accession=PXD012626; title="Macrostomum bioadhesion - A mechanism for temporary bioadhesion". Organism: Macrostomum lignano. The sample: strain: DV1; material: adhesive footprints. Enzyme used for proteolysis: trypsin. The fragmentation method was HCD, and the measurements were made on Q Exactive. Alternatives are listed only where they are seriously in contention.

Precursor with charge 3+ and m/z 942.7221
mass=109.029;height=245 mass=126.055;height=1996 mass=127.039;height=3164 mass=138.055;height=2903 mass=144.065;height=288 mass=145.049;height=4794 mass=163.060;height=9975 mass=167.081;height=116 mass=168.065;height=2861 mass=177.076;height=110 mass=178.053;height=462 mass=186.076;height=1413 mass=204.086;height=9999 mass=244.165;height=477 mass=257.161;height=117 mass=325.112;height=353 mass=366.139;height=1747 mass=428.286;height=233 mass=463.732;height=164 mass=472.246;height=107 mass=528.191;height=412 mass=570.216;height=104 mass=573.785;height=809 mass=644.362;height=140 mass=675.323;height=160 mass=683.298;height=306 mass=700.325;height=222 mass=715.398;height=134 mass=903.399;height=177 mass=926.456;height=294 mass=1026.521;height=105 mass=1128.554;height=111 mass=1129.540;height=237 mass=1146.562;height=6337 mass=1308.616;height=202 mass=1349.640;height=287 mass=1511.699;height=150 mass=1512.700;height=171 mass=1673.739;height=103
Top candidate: NNATDALPK plus an N-glycan near 1882 Da; its composition is open, taking the precursor as the M+1 isotope peak
Confidence in the match: fairly confident, 90%
What each peak is:
HexNAc fragment oxonium	138.055
HexNAc fragment oxonium	144.065
HexNAc-2H2O oxonium	168.065
HexNAc-H2O oxonium	186.076
HexNAc oxonium	204.086
y(2)	244.165
HexHexNAc oxonium	366.139
y(4)	428.286
Y0^2	472.246
Hex2HexNAc oxonium	528.191
b(6)-17	570.216
Y1^2	573.785
y(6)	644.362
Y2^2	675.323
b(7)-17	683.298
b(7)	700.325
y(7)	715.398
Y1	1146.562
Y2	1349.640
Y3	1511.699
Y3+i	1512.700
Y4	1673.739